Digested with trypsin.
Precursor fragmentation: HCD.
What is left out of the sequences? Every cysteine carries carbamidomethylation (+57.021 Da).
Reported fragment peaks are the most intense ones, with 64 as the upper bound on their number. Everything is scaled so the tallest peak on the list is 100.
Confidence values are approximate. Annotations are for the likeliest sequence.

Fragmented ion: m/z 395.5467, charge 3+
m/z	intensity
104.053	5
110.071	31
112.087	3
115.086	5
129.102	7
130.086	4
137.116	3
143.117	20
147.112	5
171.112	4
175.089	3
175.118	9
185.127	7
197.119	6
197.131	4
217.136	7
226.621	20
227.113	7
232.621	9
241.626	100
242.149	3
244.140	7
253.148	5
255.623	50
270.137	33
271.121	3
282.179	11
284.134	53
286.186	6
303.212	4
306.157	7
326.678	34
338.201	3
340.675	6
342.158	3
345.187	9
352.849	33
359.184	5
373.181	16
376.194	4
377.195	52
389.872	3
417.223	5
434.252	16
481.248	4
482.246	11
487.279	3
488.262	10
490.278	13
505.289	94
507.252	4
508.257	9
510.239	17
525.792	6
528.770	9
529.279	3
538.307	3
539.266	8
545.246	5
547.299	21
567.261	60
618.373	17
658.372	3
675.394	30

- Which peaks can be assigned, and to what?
  147.112: y1 | 303.212: y2 | 434.252: y3 | 505.289: y4 | 253.148: y4++ | 618.373: y5 | 675.394: y6 | 338.201: y6++ | 244.140: b2 | 373.181: b3 | 510.239: b4 | 255.623: b4++ | 567.261: b5 | 284.134: b5++ | 340.675: b6++ | 376.194: b7++ | 129.102: y1-H2O | 130.086: y1-NH3 | 286.186: y2-NH3 | 417.223: y3-NH3 | 487.279: y4-H2O | 488.262: y4-NH3 | 658.372: y6-NH3 | 227.113: b2-NH3 | 345.187: a3 | 482.246: a4 | 539.266: a5 | 389.872: parent-NH3+++ | 143.117: internal GI-CO | 171.112: internal GI | 185.127: internal IA | 242.149: internal GIA | 359.184: internal AMR | 104.053: immonium M | 110.071: immonium H | 112.087: immonium R-NH3

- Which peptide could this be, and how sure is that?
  {"SREHGIAMRK": 0.99}

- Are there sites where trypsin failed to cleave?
  No cut occurred after R2 and R9, so the count is 2.

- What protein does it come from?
  COX assembly mitochondrial protein 2 homolog (CMC2, Q9NRP2), residues 59 to 68.

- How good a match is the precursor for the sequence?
  Calculated m/z: 395.5487; error: -5.2 ppm.

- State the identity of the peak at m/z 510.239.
  The peak at m/z 510.239 is b4: the first 4 residues (SREH), charge 1+.